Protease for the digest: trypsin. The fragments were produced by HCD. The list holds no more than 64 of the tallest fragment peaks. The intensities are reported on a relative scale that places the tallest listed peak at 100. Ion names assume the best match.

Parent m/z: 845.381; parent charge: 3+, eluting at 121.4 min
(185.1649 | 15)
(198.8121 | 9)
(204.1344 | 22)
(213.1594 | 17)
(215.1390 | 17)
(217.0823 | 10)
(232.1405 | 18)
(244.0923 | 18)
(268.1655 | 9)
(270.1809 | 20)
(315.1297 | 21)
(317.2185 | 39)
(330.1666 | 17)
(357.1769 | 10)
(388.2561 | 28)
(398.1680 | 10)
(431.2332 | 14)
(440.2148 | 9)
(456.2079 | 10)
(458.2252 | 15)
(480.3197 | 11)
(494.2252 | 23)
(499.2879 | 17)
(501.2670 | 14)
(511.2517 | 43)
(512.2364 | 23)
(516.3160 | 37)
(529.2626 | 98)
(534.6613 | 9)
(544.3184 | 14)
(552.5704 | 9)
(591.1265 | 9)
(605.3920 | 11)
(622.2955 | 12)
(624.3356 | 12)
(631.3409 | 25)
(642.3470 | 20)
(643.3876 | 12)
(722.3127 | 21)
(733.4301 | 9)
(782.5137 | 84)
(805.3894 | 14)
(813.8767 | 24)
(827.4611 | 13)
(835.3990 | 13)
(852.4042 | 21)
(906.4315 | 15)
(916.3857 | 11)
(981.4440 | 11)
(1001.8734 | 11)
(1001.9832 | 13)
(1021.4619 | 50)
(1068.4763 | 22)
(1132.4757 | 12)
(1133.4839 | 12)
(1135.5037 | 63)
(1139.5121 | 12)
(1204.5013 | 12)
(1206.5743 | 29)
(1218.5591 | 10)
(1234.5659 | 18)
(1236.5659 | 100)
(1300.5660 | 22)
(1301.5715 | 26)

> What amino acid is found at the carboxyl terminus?
Arginine, symbol R.

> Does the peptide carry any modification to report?
Yes; oxidation on M17.

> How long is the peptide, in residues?
The peptide is 22 residues long.

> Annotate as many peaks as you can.
232.1405  y2 +GR
622.2955  y5 +NFE
1132.4757  y9
1300.5660  y11 +PA
217.0823  b2 +SE
722.3127  b6
835.3990  b7 +L
906.4315  b8 +A
1021.4619  b9 +D
1135.5037  b10 +N
1234.5659  b11 +V
852.4042  y7-64
981.4440  y8-64
1068.4763  y9-64
1139.5121  y10-64
1236.5659  y11-64
1206.5743  a11
1133.4839  y9 M+1
1301.5715  y11 M+1

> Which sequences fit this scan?
SEGRYELADNVPASEFM[Oxidation]NFEGR
Assignment confidence: confident, 99%

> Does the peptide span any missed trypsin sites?
1 left uncut: after R4.